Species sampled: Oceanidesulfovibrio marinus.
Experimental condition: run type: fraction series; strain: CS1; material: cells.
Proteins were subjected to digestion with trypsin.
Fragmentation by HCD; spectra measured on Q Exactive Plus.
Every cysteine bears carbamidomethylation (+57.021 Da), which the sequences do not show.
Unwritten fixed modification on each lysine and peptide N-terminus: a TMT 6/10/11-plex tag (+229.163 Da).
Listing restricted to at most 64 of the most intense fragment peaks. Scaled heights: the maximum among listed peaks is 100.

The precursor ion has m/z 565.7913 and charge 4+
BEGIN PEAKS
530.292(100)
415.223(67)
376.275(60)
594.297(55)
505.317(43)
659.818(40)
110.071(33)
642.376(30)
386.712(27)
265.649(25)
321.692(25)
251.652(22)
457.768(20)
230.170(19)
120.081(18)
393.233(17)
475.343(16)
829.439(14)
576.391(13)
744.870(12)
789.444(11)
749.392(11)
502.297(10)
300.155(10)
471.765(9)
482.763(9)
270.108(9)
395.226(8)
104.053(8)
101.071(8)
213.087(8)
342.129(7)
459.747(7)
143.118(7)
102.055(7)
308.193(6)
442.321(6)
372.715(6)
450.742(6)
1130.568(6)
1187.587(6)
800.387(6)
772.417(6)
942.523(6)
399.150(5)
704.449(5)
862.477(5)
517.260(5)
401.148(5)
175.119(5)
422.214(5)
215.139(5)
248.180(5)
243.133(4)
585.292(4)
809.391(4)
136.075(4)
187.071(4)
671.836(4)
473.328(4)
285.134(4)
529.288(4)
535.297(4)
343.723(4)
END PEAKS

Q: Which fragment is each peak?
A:
376.275: y1
505.317: y2
642.376: y3
321.692: y3++
789.444: y4
395.226: y4++
459.747: y5++
517.260: y6++
1187.587: y8
594.297: y8++
659.818: y9++
744.870: y11++
809.391: y12++
393.233: b1
530.292: b2
265.649: b2++
772.417: b4
386.712: b4++
829.439: b5
415.223: b5++
942.523: b6
471.765: b6++
671.836: b10++
450.742: y5-H2O++
585.292: y8-H2O++
800.387: y12-H2O++
502.297: a2
1130.568: p++
187.071: EG internal
213.087: PD internal
215.139: IE-CO internal
243.133: IE internal
270.108: GPD internal
285.134: FH internal
300.155: IEG internal
342.129: PDE internal
399.150: GPDE internal
401.148: MGPD internal
102.055: immonium E
104.053: immonium M
110.071: immonium H
120.081: immonium F
136.075: immonium Y
230.170: tag ion

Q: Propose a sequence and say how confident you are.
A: YHIEGIMGPDEFHEK
Probability: 99%

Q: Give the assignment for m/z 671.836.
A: m/z 671.836 = b10++; the first 10 residues (YHIEGIMGPD), charge 2+.

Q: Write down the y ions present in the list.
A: y1, y2, y3, y4, y5, y6, y8, y9, y11 and y12.

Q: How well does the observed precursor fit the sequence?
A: The calculated m/z equals 565.7923; accordingly, the error equals -1.7 ppm.